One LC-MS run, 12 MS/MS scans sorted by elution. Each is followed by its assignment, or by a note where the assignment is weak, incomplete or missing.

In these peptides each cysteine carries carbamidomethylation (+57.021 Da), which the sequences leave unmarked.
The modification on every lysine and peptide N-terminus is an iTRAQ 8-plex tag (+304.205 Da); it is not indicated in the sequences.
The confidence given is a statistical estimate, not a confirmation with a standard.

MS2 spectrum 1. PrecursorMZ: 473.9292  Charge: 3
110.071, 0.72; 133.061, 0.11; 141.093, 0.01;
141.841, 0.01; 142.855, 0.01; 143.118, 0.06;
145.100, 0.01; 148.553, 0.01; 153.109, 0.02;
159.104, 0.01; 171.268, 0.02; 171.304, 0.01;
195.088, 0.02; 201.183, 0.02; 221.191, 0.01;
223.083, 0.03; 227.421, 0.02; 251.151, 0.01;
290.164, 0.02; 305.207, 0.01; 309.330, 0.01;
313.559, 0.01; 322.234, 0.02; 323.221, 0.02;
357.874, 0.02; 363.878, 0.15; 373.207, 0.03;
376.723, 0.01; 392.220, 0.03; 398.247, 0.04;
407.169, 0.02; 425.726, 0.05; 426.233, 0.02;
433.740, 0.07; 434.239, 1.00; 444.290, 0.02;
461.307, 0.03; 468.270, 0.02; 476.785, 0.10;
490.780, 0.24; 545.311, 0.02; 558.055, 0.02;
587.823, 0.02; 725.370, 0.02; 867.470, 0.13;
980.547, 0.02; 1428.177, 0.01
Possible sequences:
1) RPHGDIHGIN | almost certain
Molecular formula: C54[13C]7H98N21[15N]O17
Neutral mass: 1418.766 Da
Peptide ends: one end was not made by the enzyme
What each peak is:
110.071: immonium H
133.061: y1
195.088: int(HG)
251.151: int(IH)
376.723: b4++
407.169: int(PHGD)
425.726: b5-NH3++
434.239: b5++
461.307: b1
490.780: b6++
587.823: b8++
725.370: y7
867.470: b5
980.547: b6

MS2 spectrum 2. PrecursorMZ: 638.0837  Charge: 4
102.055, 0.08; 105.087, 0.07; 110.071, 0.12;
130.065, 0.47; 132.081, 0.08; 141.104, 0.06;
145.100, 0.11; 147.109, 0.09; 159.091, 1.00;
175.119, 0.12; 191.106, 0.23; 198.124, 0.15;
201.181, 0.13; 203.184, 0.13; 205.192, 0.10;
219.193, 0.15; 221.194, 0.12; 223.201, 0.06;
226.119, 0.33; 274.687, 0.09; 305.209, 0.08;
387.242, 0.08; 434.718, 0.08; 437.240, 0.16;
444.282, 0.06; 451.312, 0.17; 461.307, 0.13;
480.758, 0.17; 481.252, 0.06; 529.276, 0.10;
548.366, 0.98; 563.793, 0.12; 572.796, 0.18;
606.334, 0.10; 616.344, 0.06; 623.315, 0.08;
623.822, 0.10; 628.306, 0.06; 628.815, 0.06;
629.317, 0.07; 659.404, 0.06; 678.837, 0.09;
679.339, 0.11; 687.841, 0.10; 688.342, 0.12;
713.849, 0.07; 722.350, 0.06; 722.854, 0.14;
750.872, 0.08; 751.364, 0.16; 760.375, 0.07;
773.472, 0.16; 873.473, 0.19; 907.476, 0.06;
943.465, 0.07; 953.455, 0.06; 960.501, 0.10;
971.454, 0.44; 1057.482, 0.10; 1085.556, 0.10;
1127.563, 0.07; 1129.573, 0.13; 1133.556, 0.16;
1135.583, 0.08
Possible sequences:
1) RPEADSPSETSGWAPQPK picked at isotope +1 | almost certain
Molecular formula: C97[13C]14H174N30[15N]2O36
Neutral mass: 2548.306 Da (M+1 peak)
What each peak is:
102.055: immonium E
159.091: immonium W
198.124: int(PQ-CO)
226.119: int(PQ)
274.687: y2++
305.209: intact tag
387.242: y4++
437.240: b5++
451.312: y1
461.307: b1
480.758: b6++
529.276: b7++
548.366: y2
563.793: b8-H2O++
572.796: b8++
628.306: b9-H2O++
628.815: b9-NH3++
629.317: b9-NH3++ isotope
659.404: a3
678.837: b10-H2O++
679.339: b10-NH3++
687.841: b10++
688.342: b10++ isotope
722.350: b11-H2O++
722.854: b11-NH3++
750.872: b12-H2O++
751.364: b12-NH3++
773.472: y4
873.473: b5
943.465: b6-NH3
960.501: b6
1127.563: b8-NH3

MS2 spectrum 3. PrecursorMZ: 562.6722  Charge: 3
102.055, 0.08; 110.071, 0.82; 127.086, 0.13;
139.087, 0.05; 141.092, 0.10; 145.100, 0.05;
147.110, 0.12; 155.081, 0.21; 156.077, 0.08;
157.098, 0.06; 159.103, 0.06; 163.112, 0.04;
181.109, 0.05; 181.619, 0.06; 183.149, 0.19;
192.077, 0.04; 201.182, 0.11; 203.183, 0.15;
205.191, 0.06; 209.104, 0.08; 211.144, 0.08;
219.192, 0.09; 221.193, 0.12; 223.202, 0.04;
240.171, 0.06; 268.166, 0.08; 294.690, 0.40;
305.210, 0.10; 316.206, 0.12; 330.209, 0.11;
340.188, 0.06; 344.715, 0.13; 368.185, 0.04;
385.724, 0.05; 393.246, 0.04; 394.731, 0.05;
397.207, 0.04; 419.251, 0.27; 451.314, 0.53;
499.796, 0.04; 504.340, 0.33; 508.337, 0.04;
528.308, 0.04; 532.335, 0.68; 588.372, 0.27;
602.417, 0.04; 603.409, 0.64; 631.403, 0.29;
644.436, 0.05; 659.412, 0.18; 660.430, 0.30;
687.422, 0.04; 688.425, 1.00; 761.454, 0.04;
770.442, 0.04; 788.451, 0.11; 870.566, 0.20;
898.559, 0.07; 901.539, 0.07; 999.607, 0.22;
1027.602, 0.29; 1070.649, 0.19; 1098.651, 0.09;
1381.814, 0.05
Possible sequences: not identified
Neutral mass: 1684.995 Da

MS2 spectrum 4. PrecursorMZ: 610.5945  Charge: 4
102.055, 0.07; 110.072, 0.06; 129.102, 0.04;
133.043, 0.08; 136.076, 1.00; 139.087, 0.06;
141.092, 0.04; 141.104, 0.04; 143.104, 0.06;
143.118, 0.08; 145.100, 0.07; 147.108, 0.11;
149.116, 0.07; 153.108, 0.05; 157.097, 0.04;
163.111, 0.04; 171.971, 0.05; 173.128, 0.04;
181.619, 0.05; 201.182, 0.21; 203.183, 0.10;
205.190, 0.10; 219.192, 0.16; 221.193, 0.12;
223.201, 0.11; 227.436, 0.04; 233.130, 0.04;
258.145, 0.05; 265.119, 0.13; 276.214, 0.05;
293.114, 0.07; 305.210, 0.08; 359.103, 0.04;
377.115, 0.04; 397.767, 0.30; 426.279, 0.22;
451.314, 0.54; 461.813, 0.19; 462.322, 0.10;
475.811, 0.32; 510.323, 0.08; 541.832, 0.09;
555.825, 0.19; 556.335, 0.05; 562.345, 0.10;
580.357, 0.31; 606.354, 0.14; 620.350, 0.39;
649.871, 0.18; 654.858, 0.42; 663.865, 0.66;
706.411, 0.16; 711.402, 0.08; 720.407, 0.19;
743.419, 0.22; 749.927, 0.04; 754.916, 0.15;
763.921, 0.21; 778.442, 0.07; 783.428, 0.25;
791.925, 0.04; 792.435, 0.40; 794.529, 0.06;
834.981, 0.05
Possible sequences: none found
Neutral mass: 2438.349 Da

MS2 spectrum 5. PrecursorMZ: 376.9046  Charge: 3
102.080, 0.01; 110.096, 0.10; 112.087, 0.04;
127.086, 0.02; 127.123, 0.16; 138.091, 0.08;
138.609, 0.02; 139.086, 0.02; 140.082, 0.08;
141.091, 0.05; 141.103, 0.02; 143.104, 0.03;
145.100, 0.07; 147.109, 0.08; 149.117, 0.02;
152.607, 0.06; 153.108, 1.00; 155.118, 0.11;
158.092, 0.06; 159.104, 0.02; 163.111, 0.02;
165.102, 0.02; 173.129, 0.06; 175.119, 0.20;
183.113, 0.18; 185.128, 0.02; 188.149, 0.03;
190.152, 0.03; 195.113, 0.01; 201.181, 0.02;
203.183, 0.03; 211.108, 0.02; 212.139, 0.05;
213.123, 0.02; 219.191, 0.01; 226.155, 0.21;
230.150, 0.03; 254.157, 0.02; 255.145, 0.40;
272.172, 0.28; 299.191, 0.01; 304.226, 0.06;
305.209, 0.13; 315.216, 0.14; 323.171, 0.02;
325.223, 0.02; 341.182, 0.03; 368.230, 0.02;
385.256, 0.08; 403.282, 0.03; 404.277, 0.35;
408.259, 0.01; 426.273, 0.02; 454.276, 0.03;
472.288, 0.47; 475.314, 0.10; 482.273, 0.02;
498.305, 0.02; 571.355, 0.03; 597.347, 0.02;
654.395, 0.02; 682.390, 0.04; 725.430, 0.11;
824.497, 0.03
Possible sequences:
1) VAT[Dehydrated]VSLPR | highly likely
Molecular formula: C44[13C]7H89N14[15N]O13
Neutral mass: 1127.692 Da
What each peak is:
112.087: immonium R-NH3
158.092: y1-NH3
175.119: y1
255.145: y2-NH3
272.172: y2
341.182: int(AT[Dehydrated]VS)
368.230: y3-NH3
385.256: y3
404.277: b1
454.276: y4-H2O
472.288: y4
475.314: b2
571.355: y5
654.395: y6
725.430: y7

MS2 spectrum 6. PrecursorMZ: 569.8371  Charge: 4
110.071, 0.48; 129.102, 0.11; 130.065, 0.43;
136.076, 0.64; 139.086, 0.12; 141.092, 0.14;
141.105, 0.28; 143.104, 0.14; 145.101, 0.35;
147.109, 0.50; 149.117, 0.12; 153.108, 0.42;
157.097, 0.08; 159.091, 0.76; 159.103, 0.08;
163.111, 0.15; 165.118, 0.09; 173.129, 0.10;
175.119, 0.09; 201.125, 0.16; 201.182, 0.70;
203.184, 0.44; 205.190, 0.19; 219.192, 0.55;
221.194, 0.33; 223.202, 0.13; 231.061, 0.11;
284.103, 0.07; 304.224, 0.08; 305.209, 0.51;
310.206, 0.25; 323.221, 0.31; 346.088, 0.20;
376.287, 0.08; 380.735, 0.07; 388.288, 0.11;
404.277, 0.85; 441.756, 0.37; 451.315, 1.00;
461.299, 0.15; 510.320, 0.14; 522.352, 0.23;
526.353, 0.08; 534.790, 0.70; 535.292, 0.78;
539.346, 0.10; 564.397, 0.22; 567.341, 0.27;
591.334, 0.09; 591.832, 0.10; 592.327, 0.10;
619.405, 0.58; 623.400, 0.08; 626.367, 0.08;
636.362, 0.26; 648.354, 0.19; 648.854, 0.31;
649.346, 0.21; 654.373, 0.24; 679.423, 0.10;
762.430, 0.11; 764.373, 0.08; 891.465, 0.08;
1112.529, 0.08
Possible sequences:
1) VYSLN[Deamidated]DDLKPAK | more likely than not
2) VYSLNDDLKPAK picked at isotope +1 | less likely
A deamidated peptide is hard to tell from a heavier isotope of the unmodified one.
Neutral mass: 2275.319 Da
What each peak is (top candidate):
136.076: immonium Y
305.209: intact tag
310.206: y3++
346.088: int(N[Deamidated]DD)
376.287: a1
404.277: b1
451.315: y1
522.352: y2
526.353: y4++
539.346: a2
567.341: b2
619.405: y3
636.362: b3-H2O
654.373: b3
1112.529: b7

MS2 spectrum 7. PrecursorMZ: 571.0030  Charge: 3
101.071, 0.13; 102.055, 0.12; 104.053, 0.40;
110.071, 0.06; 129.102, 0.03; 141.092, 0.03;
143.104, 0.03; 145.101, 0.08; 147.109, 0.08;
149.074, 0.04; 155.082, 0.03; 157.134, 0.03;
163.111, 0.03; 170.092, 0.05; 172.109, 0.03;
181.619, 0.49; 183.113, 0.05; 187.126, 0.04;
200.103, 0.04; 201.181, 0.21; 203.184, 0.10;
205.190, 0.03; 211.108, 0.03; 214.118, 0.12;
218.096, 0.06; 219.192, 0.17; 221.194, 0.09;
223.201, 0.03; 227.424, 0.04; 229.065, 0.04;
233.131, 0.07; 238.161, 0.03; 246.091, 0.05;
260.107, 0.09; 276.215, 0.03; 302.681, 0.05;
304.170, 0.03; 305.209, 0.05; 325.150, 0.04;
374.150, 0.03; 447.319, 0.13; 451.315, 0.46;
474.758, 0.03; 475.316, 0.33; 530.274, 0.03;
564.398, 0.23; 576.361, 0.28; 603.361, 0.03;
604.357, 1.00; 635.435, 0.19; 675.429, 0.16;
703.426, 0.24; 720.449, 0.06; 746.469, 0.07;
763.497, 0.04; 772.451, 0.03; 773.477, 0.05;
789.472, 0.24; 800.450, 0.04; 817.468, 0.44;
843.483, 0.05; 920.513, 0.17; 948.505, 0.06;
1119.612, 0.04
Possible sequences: unknown
Neutral mass: 1709.987 Da

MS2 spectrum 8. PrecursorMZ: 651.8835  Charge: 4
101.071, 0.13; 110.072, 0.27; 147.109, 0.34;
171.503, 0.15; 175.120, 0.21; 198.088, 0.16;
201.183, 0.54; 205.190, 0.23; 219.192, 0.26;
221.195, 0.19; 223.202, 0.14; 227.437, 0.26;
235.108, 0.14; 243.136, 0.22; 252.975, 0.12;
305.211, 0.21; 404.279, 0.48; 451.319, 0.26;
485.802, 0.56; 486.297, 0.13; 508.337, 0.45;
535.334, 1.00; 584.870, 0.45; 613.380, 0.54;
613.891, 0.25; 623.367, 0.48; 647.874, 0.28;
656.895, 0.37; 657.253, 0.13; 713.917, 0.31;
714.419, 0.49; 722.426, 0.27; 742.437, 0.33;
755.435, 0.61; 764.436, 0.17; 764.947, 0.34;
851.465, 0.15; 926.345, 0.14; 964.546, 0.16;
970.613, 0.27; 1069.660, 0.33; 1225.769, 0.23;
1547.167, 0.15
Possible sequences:
1) DRLPLAVVGSNTIIEVN[Deamidated]GK | almost certain
Molecular formula: C101[13C]14H198N30[15N]2O35
Neutral mass: 2603.505 Da
What each peak is:
305.211: intact tag
451.319: y1
485.802: b6++
508.337: y2
535.334: b7++
584.870: b8++
613.380: b9++
623.367: y3
656.895: b10++
713.917: b11++
714.419: b11++ isotope
722.426: y4
755.435: b12-H2O++
764.436: b12++
851.465: y5
964.546: y6
970.613: b6
1069.660: b7
1225.769: b9

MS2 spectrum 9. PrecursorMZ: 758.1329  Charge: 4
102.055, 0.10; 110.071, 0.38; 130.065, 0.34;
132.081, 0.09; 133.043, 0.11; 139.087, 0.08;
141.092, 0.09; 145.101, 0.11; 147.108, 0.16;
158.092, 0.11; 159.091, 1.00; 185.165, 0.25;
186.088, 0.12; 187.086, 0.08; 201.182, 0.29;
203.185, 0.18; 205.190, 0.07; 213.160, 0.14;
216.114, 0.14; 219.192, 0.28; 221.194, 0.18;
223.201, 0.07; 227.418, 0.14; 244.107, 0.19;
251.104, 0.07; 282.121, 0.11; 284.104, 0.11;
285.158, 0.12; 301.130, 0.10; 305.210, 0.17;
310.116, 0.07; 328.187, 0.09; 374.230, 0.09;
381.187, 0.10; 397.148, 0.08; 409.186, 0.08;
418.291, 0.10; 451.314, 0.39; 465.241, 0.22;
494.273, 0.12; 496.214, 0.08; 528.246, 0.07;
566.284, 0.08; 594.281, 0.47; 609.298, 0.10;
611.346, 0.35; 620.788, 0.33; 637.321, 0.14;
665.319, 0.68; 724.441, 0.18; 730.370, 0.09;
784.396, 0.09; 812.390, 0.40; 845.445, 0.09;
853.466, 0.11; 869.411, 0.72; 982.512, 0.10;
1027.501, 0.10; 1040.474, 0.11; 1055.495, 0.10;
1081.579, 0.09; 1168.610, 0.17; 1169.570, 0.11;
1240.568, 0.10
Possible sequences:
1) CEAFGWNAVIVDGHSVEELCK picked at isotope +1 | almost certain
Molecular formula: C119[13C]14H206N34[15N]2O40S2
Neutral mass: 3028.502 Da (M+1 peak)
What each peak is:
102.055: immonium E
110.071: immonium H
133.043: immonium C(cam)
158.092: int(NA-CO)
159.091: immonium W
185.165: int(VI-CO)
186.088: int(NA)
213.160: int(VI)
216.114: int(GW-CO)
244.107: int(GW)
301.130: int(WN)
305.210: intact tag
328.187: int(IVD)
381.187: int(GHSV)
451.314: y1
465.241: b1
566.284: a2
594.281: b2
611.346: y2
637.321: a3
665.319: b3
724.441: y3
730.370: y10-H2O++
784.396: a4
812.390: b4
845.445: y12++
853.466: y4
869.411: b5
982.512: y5
1055.495: b6
1081.579: y6
1168.610: y7
1240.568: b8

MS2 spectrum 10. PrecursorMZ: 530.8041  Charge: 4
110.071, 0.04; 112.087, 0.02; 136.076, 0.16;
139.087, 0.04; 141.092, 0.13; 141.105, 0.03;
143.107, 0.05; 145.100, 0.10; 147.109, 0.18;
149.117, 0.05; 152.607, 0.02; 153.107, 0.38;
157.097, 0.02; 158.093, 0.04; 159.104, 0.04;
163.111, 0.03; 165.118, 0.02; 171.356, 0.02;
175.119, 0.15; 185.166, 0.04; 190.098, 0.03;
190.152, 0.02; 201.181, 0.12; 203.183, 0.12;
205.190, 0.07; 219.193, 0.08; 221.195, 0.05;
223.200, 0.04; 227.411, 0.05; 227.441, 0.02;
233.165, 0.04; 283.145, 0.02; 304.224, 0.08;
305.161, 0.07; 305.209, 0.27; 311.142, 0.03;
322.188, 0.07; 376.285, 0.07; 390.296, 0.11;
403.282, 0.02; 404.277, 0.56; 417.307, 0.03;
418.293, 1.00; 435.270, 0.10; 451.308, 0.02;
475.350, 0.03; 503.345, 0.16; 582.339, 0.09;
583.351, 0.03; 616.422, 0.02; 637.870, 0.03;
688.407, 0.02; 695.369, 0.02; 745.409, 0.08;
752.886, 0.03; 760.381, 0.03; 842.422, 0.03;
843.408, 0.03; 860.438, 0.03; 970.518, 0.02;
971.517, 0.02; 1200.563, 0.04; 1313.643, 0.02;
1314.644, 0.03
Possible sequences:
1) VVLDDKD[Dehydrated]YFLFR | about even
2) VVLDD[Dehydrated]KDYFLFR | about even
3) VVLD[Dehydrated]DKDYFLFR | less likely
Same sequence; the site is what is uncertain.
Neutral mass: 2119.187 Da
What each peak is (top candidate):
112.087: immonium R-NH3
136.076: immonium Y
158.093: y1-NH3
175.119: y1
305.161: y2-NH3
322.188: y2
376.285: a1
404.277: b1
435.270: y3
475.350: a2
503.345: b2
582.339: y4
616.422: b3
637.870: y7++
688.407: b7++
695.369: y8++
745.409: y5
752.886: y9++
760.381: int(DDKD[Dehydrated])
842.422: y6

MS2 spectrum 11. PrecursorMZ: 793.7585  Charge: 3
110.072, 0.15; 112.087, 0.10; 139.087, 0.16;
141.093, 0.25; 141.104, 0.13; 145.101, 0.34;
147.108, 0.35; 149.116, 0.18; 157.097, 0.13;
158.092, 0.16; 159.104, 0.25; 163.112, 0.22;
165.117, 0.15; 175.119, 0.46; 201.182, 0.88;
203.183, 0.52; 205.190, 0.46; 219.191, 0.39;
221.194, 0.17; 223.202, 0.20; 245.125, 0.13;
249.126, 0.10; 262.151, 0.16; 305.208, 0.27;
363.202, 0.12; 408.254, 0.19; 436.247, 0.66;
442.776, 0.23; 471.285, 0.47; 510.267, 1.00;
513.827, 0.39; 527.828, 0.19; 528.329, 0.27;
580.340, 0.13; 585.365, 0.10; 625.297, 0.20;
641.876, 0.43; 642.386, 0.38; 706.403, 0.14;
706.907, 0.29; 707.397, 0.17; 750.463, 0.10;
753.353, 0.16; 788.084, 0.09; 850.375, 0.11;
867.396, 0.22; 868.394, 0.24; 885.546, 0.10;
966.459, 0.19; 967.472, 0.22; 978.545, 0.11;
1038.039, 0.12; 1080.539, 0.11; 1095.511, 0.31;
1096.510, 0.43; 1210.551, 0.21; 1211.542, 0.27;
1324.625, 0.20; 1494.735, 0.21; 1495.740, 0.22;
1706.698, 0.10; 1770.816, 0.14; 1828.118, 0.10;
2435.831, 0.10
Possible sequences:
1) M[Oxidation]KGLIDEVNQDFTSR picked at isotope +2 | almost certain
Molecular formula: C88[13C]14H169N27[15N]2O33S
Neutral mass: 2378.254 Da (M+2 peak)
What each peak is:
112.087: immonium R-NH3
158.092: y1-NH3
175.119: y1
245.125: y2-NH3
262.151: y2
363.202: y3
442.776: b2++
471.285: b3++
510.267: y4
527.828: b4++
528.329: b4++ isotope
625.297: y5
641.876: b6++
706.403: b7++
706.907: b7++ isotope
753.353: y6
850.375: y7-NH3
867.396: y7
868.394: y7 isotope
966.459: y8
1095.511: y9
1096.510: y9 isotope
1210.551: y10

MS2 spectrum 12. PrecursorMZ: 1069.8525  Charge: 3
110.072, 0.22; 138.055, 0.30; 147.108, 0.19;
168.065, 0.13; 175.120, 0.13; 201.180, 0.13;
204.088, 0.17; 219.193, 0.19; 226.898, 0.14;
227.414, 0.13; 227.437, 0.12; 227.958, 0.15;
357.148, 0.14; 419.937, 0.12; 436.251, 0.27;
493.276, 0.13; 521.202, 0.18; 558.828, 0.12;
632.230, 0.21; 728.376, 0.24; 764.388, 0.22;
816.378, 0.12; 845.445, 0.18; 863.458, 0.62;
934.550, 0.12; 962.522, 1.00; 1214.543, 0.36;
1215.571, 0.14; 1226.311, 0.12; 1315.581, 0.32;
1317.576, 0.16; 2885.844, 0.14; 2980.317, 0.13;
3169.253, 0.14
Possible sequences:
1) MGPSSVVP[Oxidation]GDSMQLAITGGNEEGFFTTR picked at isotope +2 | more likely than not
2) MGPSSVVPGDSM[Oxidation]QLAITGGNEEGFFTTR picked at isotope +2 | less likely
Same sequence; the site is what is uncertain.
Neutral mass: 3206.536 Da (M+2 peak)
What each peak is (top candidate):
175.120: y1
436.251: b1
493.276: b2
632.230: int(P[Oxidation]GDSMQ)
728.376: y6
764.388: b5
845.445: b6-H2O
863.458: b6
962.522: b7
1214.543: y11
1315.581: y12

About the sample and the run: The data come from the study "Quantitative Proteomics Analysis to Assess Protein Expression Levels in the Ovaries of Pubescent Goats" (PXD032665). The biological source of the sample is Capra hircus. Sample conditions: strain: Anhui white goat; material: ovary; itraq mix: prepubertal and pubertal ovaries. Peptides were generated by digestion with trypsin. Instrument: Q Exactive HF.